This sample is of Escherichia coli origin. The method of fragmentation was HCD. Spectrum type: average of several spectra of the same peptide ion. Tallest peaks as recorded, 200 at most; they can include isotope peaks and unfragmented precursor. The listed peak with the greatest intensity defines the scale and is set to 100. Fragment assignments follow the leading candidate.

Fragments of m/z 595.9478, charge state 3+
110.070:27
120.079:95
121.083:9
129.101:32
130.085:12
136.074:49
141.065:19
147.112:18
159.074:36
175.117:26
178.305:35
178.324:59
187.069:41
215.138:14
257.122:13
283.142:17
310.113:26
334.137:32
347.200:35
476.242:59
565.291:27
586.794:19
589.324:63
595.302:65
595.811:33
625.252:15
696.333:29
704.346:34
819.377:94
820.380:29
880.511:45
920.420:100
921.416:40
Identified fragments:
  120.079 F immonium
  121.083 F immonium isotope
  136.074 Y immonium
  159.074 a2
  175.117 y1
  187.069 b2
  215.138 int(LT)
  257.122 int(QQ)
  334.137 b3
  347.200 y3
  476.242 y4
  589.324 y5
  625.252 b5
  704.346 y6
  819.377 y7
  820.380 y7 isotope
  920.420 y8
  921.416 y8 isotope
Sequences that fit:
1) GEFYQQLTN[Deamidated]DLETAR	99%
Modified residues: deamidation on N9
Calculated mass: 1784.8217 Da
Backbone bonds with an ion: 10 of 14
Species: Escherichia coli
Stretches of unproven order: G1-E2, Y4-Q5, Q6-L7, T13-A14